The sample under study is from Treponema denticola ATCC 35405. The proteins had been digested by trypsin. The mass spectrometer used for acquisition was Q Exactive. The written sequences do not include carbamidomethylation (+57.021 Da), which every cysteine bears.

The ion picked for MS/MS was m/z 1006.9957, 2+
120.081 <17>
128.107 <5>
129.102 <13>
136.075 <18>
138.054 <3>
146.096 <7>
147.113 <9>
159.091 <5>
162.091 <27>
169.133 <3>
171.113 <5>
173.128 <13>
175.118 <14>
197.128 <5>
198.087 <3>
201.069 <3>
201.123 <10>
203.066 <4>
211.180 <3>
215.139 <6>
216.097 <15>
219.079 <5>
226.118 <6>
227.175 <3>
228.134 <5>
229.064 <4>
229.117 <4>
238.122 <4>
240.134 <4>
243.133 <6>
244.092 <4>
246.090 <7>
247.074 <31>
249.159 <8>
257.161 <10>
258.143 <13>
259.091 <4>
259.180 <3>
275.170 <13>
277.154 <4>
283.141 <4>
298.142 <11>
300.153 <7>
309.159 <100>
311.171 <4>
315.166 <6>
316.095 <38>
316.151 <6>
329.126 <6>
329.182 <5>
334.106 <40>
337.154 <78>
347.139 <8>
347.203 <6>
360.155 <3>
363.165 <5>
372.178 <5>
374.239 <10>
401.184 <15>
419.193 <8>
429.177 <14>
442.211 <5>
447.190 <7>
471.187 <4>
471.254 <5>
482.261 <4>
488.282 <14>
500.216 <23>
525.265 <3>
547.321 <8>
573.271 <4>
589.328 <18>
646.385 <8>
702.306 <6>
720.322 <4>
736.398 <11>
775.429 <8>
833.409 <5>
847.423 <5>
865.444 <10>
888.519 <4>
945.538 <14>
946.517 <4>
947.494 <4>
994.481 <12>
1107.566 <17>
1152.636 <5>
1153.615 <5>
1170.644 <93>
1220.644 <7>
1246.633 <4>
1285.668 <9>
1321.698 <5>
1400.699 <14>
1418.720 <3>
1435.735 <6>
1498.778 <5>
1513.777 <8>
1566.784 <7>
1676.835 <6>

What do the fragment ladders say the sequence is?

The neutral mass of the precursor (m/z 1006.9957, 2+) is 2011.977 Da.

The y ladder begins at 19.018 (water plus a proton) and is read from the C-terminus:
y1 147.113: +128.095 = K
y2 275.170: +128.057 = Q
y3 374.239: +99.069 = V
y4 488.282: +114.043 = N
y5 589.328: +101.046 = T
y6 736.398: +147.070 = F
y7 865.444: +129.046 = E
y8 994.481: +129.037 = E
y9 1107.566: +113.085 = L/I
y10 1220.644: +113.078 = L/I
y11 1321.698: +101.054 = T
y12 1435.735: +114.037 = N
y13 1566.784: +131.049 = M
Beyond the last y ion, up to the whole peptide (MH+): 446.20 = a gap that this step does not resolve

b ladder, read from the N-terminal end, beginning with a proton (1.007):
b2 247.074: +246.067 = possibly D + M (order not shown)
b3 334.106: +87.032 = S
b4 447.190: +113.084 = L/I

Putting the steps together: [246.067]SLMNTLLEEFTNVQK. This is not a full sequence. L is written for L/I.

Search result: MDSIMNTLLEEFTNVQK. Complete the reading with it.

246.067 = MD (calculated 246.067)
Total: 2011.959 Da calculated, 2011.977 Da from the precursor.

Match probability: 0.90
Ion assignments: b3 = 334.106 | b3-H2O = 316.095 | b2 = 247.074 | y5 = 589.328 | y9 = 1107.566 | immonium F = 120.081 | b4-H2O = 429.177 | y4 = 488.282 | y1-H2O = 129.102 | y2-NH3 = 258.143 | y2 = 275.170 | y8 = 994.481 | int(DSI-H2O) = 298.142 | y6 = 736.398 | y3 = 374.239 | y7 = 865.444 | y2-H2O = 257.161 | y1 = 147.113 | a4 = 419.193 | int(MNT) = 347.139 | y10 = 1220.644 | b4 = 447.190 | y13 = 1566.784 | int(MNT-H2O) = 329.126 | int(DSI) = 316.151 | y12 = 1435.735 | int(TNV) = 315.166 | y4-NH3 = 471.254 | a2 = 219.079 | y11 = 1321.698 | y7-H2O = 847.423 | int(LEE) = 372.178 | int(NTL) = 329.182 | int(FTN) = 363.165 | b2-H2O = 229.064 | int(NTL-H2O) = 311.171 | y12-NH3 = 1418.720